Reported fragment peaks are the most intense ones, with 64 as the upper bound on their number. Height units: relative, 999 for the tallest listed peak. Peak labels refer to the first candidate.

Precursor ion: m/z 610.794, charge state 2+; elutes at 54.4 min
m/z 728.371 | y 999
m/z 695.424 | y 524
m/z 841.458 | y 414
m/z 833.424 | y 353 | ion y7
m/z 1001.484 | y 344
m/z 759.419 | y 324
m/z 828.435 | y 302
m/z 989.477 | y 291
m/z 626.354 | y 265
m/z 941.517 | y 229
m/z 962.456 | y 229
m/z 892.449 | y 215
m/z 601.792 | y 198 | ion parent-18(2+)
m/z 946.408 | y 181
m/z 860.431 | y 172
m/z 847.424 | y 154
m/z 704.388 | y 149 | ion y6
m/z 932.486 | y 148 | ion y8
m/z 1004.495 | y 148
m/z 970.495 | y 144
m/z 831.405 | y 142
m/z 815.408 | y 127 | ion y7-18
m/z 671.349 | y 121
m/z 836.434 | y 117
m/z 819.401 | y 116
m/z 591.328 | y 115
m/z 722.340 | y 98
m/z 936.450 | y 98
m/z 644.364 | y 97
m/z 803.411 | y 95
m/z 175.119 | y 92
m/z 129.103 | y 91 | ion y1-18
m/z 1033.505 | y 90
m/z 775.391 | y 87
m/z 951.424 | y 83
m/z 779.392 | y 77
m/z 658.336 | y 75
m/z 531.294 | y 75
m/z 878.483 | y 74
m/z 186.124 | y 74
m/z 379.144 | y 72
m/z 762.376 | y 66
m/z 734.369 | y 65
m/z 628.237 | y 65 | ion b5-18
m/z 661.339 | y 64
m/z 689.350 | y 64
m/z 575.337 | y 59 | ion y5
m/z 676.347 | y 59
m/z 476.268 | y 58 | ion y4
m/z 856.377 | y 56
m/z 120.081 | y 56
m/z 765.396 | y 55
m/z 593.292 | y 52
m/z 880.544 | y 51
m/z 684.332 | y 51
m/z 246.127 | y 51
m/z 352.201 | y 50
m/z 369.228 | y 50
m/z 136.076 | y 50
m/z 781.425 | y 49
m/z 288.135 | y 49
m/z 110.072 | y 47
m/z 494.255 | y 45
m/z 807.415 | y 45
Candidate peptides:
- QC(+57.02)VEEVESLK, very likely, 90%
Bond coverage: 5 of 9 | Protein match: Co-chaperone GrpE protein (BN1205_081120, B9QES2) | Location: 170-179 | Protein's organism: Toxoplasma gondii | Residues whose order the peaks leave open: Q1-C2, E7-K10

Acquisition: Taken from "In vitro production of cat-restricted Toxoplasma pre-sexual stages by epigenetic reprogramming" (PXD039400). Species in the dataset: Homo sapiens and Toxoplasma gondii RH. The sample: strain: RH AP2XII-1 mAID / AP2XI-2 mAID; material: infected human foreskin fibroblast cells; genotype: AP2XII-1 and AP2XI-2 conditional double knockdown (auxin-inducible degron); treatment: indole-3-acetic acid (AP2 depletion); time: 48 h; medium: DMEM with 10% fetal bovine serum. Enzyme: trypsin. MS used: Q Exactive HF.